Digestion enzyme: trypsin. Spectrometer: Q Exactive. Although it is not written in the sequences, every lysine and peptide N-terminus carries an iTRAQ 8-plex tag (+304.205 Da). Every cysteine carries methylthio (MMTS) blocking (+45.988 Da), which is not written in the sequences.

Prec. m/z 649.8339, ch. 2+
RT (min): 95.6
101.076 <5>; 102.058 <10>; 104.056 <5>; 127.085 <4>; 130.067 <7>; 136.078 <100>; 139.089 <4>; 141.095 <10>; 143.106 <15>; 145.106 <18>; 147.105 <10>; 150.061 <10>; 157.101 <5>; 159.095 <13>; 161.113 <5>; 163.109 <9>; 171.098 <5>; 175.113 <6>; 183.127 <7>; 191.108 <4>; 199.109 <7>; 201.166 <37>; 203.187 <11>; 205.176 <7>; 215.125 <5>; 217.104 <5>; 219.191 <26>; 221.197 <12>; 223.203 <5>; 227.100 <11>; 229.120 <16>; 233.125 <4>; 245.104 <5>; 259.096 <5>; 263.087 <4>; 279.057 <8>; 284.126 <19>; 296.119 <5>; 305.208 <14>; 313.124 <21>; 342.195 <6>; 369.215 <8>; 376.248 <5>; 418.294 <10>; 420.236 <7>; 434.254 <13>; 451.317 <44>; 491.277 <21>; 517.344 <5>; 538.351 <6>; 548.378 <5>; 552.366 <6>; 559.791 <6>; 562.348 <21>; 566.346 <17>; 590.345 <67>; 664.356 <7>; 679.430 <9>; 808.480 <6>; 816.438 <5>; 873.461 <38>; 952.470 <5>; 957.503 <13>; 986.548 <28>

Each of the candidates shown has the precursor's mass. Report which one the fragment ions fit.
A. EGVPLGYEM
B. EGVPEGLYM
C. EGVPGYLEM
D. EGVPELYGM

The answer is B, EGVPEGLYM. b and y ions matched to peaks: 4 for A, 8 for B, 4 for C and 5 for D.

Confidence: 99%
Explained peaks: y1 = 150.061; y2 = 313.124; b1 = 434.254; b2 = 491.277; b3 = 590.345; b5 = 816.438; b6 = 873.461; b7 = 986.548; a3 = 562.348; int(PEG) = 284.126; M immonium = 104.056; Y immonium = 136.078